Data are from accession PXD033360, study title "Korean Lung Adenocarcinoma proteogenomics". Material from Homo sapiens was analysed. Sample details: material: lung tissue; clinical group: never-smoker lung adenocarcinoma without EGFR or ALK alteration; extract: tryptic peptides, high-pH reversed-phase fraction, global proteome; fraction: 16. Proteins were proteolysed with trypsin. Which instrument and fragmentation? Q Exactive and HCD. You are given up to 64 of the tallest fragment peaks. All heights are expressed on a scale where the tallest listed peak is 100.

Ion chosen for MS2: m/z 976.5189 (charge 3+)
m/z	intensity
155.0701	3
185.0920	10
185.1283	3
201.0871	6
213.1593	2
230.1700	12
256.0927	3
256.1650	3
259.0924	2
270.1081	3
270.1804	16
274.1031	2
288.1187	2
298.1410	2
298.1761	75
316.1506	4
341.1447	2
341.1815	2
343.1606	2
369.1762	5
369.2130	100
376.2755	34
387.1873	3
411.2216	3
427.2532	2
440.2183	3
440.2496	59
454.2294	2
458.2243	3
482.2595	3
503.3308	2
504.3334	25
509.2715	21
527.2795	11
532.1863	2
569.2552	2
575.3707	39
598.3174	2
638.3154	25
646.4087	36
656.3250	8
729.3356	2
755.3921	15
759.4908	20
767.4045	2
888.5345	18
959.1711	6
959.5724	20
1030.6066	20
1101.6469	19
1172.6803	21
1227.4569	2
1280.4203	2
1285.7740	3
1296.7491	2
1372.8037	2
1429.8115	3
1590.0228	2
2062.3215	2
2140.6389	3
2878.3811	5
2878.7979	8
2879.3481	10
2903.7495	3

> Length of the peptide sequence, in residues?
Length: 28 residues.

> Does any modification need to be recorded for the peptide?
Yes, it bears acetylation on the N-terminus and a TMT 6/10/11-plex tag on K28.

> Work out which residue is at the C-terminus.
The residue is lysine (K).

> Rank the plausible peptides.
[+42.0106]-AAIAASEVLVDSAEEGSLAAAAELAAQK[+229.1629]
Probability: 99%

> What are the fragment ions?
b2 at 185.0920, AI internal at 185.1283, AE internal at 201.0871, VL internal at 213.1593, tag ion at 230.1700, DSA-H2O internal at 256.0927, AIA internal at 256.1650, EE internal at 259.0924, ASE-H2O internal at 270.1081, a3 at 270.1804, DSA internal at 274.1031, ASE internal at 288.1187, SEV-H2O internal at 298.1410, b3 at 298.1761, SEV internal at 316.1506, AAAE internal at 343.1606, b4 at 369.2130, y1 at 376.2755, ASEV internal at 387.1873, VLVD internal at 427.2532, b5 at 440.2496, y2 at 504.3334, b6-H2O at 509.2715, b6 at 527.2795, y3 at 575.3707, b7-H2O at 638.3154, y4 at 646.4087, b7 at 656.3250, b8 at 755.3921, y5 at 759.4908, y6 at 888.5345, y7 at 959.5724, y8 at 1030.6066, y9 at 1101.6469, y10 at 1172.6803, y11 at 1285.7740, y12 at 1372.8037, y13 at 1429.8115

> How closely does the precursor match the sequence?
The theoretical value, m/z 976.5185, yields a relative error of +0.4 ppm.

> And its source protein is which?
Pre-mRNA-splicing factor SYF2 (SYF2, O95926), residues 2 to 29.